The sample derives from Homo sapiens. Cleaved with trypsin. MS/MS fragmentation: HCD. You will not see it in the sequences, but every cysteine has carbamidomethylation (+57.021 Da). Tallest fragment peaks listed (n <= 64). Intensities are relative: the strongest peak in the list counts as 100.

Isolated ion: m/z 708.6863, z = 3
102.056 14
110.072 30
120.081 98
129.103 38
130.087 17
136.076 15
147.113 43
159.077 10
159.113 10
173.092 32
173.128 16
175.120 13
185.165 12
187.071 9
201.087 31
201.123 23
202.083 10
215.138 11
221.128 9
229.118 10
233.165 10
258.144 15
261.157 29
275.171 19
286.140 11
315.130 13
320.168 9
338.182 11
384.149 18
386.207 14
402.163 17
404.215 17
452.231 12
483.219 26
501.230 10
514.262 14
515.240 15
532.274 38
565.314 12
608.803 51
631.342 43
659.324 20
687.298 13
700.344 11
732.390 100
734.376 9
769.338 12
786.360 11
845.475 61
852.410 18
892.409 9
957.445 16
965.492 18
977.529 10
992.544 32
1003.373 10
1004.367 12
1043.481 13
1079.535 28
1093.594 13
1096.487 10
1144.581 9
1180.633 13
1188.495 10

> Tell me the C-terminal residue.
Lysine, symbol K.

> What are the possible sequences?
AENSVGEVSASTFLTVQEQK
Chance of being right: 99%
Other possibilities: none

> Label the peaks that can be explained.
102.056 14 imm. E
110.072 30 ?
120.081 98 imm. F
129.103 38 y1-H2O
130.087 17 y1-NH3
136.076 15 ?
147.113 43 y1
159.077 10 internal-SA
159.113 10 ?
173.092 32 a2
173.128 16 internal-TV-CO
175.120 13 ?
185.165 12 ?
187.071 9 internal-GE
201.087 31 b2
201.123 23 internal-TV
202.083 10 internal-NS
215.138 11 internal-LT
221.128 9 ?
229.118 10 internal-EV
233.165 10 ?
258.144 15 y2-NH3
261.157 29 ?
275.171 19 y2
286.140 11 internal-VGE
315.130 13 b3
320.168 9 ?
338.182 11 ?
384.149 18 b4-H2O
386.207 14 y3-H2O
402.163 17 b4
404.215 17 y3
452.231 12 ?
483.219 26 b5-H2O
501.230 10 b5
514.262 14 y4-H2O
515.240 15 ?
532.274 38 y4
565.314 12 ?
608.803 51 ?
631.342 43 y5
659.324 20 ?
687.298 13 b7
700.344 11 ?
732.390 100 y6
734.376 9 ?
769.338 12 b8-NH3
786.360 11 b8
845.475 61 y7
852.410 18 ?
892.409 9 ?
957.445 16 ?
965.492 18 ?
977.529 10 ?
992.544 32 y8
1003.373 10 ?
1004.367 12 ?
1043.481 13 ?
1079.535 28 ?
1093.594 13 y9
1096.487 10 ?
1144.581 9 ?
1180.633 13 y10
1188.495 10 ?